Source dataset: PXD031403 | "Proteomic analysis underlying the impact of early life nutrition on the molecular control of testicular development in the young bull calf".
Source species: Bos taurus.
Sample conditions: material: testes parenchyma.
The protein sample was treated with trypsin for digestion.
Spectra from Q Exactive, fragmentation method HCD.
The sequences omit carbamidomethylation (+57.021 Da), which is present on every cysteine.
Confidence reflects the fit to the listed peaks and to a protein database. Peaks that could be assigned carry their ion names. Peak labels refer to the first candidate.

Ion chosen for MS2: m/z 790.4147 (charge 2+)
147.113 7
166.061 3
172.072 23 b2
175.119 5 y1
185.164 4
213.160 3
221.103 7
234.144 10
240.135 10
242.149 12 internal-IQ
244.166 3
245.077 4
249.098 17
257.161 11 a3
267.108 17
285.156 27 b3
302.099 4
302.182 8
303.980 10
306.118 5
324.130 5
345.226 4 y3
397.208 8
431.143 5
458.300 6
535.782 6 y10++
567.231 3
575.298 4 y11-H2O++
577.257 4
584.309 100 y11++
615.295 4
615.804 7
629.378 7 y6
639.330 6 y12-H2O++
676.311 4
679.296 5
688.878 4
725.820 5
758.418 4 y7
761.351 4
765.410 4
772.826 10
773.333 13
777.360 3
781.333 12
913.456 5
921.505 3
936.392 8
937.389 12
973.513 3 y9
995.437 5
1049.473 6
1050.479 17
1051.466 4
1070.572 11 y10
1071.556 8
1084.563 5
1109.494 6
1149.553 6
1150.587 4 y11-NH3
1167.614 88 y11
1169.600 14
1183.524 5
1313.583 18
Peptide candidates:
1. GNIQPPNTEGNIGIR, probability 0.99
Theoretical neutral mass: 1578.8114 Da | Mass error: +2.2 ppm | Share of listed intensity explained: 48% | Bond coverage: 9 of 14 | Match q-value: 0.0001 | From protein: Acyl-coenzyme A synthetase ACSM1, mitochondrial (ACSM1, Q9BEA2) | Position in protein: 405-419 | Neutral mass: 1578.815 Da | Order not fixed by the main ion series: G1-N2, N7-T8, G10-I12, G13-I14
Apparently also in the isolation window: ADDEVICTSYYSR/2 at m/z 789.84, with b3 302.10, b4 431.14, y7 936.39, y8 1049.47